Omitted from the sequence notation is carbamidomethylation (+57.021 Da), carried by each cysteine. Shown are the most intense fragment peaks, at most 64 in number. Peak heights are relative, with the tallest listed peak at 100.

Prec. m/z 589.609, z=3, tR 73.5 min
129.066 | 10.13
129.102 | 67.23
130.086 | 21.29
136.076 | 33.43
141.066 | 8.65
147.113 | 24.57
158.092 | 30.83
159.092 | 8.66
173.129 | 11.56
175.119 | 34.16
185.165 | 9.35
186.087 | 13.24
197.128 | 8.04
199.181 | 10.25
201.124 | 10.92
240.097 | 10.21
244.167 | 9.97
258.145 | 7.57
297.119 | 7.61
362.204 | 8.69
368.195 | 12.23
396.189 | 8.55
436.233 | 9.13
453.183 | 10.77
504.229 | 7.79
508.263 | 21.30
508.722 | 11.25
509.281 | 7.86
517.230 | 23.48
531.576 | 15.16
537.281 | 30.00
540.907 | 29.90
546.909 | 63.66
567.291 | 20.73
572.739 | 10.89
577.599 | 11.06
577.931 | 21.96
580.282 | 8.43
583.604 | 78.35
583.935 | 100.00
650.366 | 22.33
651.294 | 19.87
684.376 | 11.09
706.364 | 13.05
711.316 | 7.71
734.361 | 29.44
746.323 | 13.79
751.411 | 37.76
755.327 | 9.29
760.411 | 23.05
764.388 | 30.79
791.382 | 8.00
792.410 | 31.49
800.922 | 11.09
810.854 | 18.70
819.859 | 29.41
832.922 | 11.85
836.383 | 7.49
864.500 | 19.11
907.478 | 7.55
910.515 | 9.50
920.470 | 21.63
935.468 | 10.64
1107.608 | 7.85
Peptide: RFGFPEGSVELYAEK, carrying a calcium ion in place of two protons (+37.947 Da) at an undetermined site
Reliability: uncertain, 40%
Next best: none
Precursor neutral mass: 1765.805 Da
Ions assigned:
129.066 | 10.13 <none>
129.102 | 67.23 <y1-H2O>
130.086 | 21.29 <y1-NH3>
136.076 | 33.43 <imm. Y>
141.066 | 8.65 <none>
147.113 | 24.57 <y1>
158.092 | 30.83 <none>
159.092 | 8.66 <none>
173.129 | 11.56 <none>
175.119 | 34.16 <none>
185.165 | 9.35 <none>
186.087 | 13.24 <none>
197.128 | 8.04 <none>
199.181 | 10.25 <none>
201.124 | 10.92 <none>
240.097 | 10.21 <none>
244.167 | 9.97 <none>
258.145 | 7.57 <y2-H2O>
297.119 | 7.61 <none>
362.204 | 8.69 <none>
368.195 | 12.23 <none>
396.189 | 8.55 <b7^2>
436.233 | 9.13 <none>
453.183 | 10.77 <none>
504.229 | 7.79 <none>
508.263 | 21.30 <b4>
508.722 | 11.25 <y9-NH3^2>
509.281 | 7.86 <none>
517.230 | 23.48 <y9^2>
531.576 | 15.16 <none>
537.281 | 30.00 <none>
540.907 | 29.90 <none>
546.909 | 63.66 <none>
567.291 | 20.73 <none>
572.739 | 10.89 <b10^2>
577.599 | 11.06 <none>
577.931 | 21.96 <none>
580.282 | 8.43 <none>
583.604 | 78.35 <precursor-H2O^3>
583.935 | 100.00 <precursor-NH3^3>
650.366 | 22.33 <none>
651.294 | 19.87 <none>
684.376 | 11.09 <none>
706.364 | 13.05 <a6>
711.316 | 7.71 <none>
734.361 | 29.44 <b6>
746.323 | 13.79 <b13^2>
751.411 | 37.76 <none>
755.327 | 9.29 <none>
760.411 | 23.05 <none>
764.388 | 30.79 <none>
791.382 | 8.00 <b7>
792.410 | 31.49 <none>
800.922 | 11.09 <none>
810.854 | 18.70 <b14^2>
819.859 | 29.41 <none>
832.922 | 11.85 <none>
836.383 | 7.49 <none>
864.500 | 19.11 <none>
907.478 | 7.55 <none>
910.515 | 9.50 <none>
920.470 | 21.63 <none>
935.468 | 10.64 <none>
1107.608 | 7.85 <none>

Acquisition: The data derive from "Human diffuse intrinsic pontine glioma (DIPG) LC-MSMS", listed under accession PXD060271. Species of origin: Homo sapiens. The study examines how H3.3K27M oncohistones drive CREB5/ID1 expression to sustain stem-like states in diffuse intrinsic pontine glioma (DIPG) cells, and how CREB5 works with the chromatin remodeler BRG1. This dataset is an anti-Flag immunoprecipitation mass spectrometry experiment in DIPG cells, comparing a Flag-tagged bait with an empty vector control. Recorded for this sample: material: cells; extract: anti-Flag immunoprecipitation. Protease for the digest: trypsin. MS instrument: Q Exactive HF | fragmentation: HCD.